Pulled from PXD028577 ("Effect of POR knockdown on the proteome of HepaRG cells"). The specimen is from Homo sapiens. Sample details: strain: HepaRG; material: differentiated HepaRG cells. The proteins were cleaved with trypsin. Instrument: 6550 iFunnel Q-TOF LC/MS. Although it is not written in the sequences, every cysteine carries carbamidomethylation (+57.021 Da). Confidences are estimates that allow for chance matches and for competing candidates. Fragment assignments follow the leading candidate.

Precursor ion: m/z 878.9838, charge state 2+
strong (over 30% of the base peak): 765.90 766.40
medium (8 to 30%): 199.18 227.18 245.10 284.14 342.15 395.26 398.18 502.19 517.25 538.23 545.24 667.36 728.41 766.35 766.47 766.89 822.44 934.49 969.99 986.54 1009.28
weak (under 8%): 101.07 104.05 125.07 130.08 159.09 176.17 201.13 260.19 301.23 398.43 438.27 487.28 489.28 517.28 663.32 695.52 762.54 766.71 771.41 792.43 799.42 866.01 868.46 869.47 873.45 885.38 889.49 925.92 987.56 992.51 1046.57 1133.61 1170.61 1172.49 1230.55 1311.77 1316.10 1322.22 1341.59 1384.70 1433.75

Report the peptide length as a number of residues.
14 residues long.

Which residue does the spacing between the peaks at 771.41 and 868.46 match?
Spacing 97.05 -> proline (P), residue mass 97.05.

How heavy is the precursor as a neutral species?
1755.953 Da; that is (m/z − 1.00728) times 2.

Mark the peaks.
y5	663.32
y7	889.49
y8	986.54
y9	1133.61
y11	1433.75
y12²⁺	765.90
y13²⁺	822.44
b2	227.18
b6	771.41
b7	868.46
y1-NH3	130.08
a2	199.18
internal-PWN	398.18
internal-PWNF	545.24
imm. Q	101.07
imm. M	104.05
imm. W	159.09
y12²⁺+i	766.40

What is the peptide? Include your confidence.
1) IIPWNFPLLMQAWK - 99%